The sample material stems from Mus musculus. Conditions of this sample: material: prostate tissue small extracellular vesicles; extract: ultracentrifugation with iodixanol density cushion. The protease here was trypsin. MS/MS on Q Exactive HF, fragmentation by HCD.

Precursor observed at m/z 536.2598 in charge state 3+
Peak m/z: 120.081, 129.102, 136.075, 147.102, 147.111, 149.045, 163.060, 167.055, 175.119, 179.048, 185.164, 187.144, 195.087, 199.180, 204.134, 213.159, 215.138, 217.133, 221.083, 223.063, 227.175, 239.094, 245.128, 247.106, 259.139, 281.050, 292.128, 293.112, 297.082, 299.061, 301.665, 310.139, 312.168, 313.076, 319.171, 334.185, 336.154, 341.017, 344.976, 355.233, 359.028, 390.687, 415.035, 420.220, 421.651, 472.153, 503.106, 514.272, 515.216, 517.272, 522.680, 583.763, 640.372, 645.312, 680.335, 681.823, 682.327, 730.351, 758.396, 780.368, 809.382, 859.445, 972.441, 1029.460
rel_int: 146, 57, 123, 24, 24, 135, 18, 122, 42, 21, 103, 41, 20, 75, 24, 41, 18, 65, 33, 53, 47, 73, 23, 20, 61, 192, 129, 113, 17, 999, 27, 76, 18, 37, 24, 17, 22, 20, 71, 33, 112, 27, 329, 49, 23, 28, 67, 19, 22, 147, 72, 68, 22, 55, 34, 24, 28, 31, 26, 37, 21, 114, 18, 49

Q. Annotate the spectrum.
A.
- imm F, 120.081
- imm Y, 136.075
- y(1), 175.119
- a(2), 217.133
- b(2), 245.128
- y(5) 2+, 259.139
- y(3), 319.171
- int PVH, 334.185
- y(4), 420.220
- y(5), 517.272
- y(10) 2+, 583.763
- y(6), 680.335
- y(12) 2+, 681.823
- y(12) 2+ iso1, 682.327
- y(13) 2+, 730.351
- y(7), 809.382
- y(8), 972.441
- y(9), 1029.460

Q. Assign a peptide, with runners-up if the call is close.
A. FPPVHGYEYPTSGR
Reliability: 99%
Also possible: n/a

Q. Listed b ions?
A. b2.

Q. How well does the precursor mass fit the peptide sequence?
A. The calculated m/z is 536.2598, so the error is 0.0 ppm.

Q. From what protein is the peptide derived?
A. Deoxyribonuclease-2-beta (Dnase2b, Q9QY48), residues 143 to 156.